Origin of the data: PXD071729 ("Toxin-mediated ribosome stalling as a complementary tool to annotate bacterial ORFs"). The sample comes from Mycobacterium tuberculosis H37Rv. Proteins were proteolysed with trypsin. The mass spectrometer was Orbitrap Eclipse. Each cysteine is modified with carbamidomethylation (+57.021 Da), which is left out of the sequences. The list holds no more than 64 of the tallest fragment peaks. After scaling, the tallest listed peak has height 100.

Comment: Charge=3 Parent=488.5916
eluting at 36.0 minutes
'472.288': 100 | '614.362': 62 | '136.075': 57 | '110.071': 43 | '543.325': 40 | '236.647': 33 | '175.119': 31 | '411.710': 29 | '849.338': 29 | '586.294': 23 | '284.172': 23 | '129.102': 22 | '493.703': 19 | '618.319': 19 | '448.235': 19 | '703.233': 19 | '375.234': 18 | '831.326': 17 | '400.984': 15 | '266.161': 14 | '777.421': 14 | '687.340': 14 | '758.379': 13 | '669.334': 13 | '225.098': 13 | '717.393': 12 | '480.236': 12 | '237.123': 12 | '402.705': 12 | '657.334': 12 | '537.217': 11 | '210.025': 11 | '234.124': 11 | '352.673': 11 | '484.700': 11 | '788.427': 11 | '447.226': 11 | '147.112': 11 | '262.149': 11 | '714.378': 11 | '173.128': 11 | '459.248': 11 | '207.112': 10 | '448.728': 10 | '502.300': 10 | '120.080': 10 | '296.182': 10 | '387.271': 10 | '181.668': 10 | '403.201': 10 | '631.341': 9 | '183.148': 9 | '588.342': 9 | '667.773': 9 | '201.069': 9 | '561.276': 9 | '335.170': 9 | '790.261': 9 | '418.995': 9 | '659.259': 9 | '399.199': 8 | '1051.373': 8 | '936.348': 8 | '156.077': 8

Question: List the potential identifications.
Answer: RKDADTYAAPISR
Assignment confidence: 99%

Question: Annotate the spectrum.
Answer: 175.119 -> y1+ +R, 262.149 -> y2+ +S, 375.234 -> y3+ +I, 472.288 -> y4+ +P, 236.647 -> y4++, 543.325 -> y5+ +A, 614.362 -> y6+ +A, 777.421 -> y7+ +Y, 586.294 -> b5+, 687.340 -> b6+ +T, 669.334 -> b6-H2O+, 335.170 -> b6-H2O++, 136.075 -> Imm-Y

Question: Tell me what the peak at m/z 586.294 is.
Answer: m/z: 586.294 | Ion: b5+ | Description: the first 5 residues (RKDAD), charge 1+

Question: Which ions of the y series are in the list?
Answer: y1, y2, y3, y4, y5, y6 and y7.

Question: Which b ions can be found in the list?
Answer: b5 and b6.

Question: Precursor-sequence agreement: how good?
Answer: Referenced to the computed m/z of 488.5916, the error is +0.1 ppm.